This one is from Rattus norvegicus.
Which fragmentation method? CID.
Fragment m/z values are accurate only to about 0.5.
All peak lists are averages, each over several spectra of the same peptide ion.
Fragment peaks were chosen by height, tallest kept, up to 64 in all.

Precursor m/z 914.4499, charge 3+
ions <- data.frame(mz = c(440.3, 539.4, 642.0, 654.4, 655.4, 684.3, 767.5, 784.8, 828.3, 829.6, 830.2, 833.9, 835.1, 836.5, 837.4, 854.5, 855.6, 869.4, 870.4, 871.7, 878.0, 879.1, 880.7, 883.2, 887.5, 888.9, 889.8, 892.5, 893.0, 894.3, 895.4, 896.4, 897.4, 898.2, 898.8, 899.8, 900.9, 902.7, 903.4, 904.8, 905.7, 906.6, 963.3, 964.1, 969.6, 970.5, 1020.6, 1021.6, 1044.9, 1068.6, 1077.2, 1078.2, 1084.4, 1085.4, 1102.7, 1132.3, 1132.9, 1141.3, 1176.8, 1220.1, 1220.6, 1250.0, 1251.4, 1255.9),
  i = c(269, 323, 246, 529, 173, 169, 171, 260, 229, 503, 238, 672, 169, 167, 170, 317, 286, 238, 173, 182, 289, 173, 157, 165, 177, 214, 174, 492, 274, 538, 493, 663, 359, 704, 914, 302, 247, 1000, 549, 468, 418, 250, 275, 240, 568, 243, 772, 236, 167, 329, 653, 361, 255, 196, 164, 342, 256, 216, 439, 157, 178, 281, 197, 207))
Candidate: ELFAQLNMHPYDLTVDSLDVHAGR - 99%
Mods: none
Chemical formula: C121H185N33O38S
Monoisotopic mass: 2740.3279 Da
Intensity explained: 38%
Bond coverage: 17 of 23
Protein: AMP deaminase 1 (Ampd1, P10759)
Stretches of unproven order: E1-L2, N7-M8, P10-D12, L13-T14, G23-R24
Ions assigned: 440.3 y4 | 539.4 y5 | 642.0 y12^2 | 654.4 y6 | 655.4 y6 M+1 | 767.5 y7 | 829.6 y15^2 | 833.9 y22^3 | 836.5 y8-H2O | 854.5 y8 | 878.0 b15-H2O^2 | 898.2 y16^2 | 969.6 y9 | 970.5 y9 M+1 | 1020.6 y18^2 | 1044.9 b18^2 | 1068.6 y10 | 1077.2 y19^2 | 1141.3 y20^2 | 1176.8 y21^2 | 1220.1 b21^2 | 1255.9 b22^2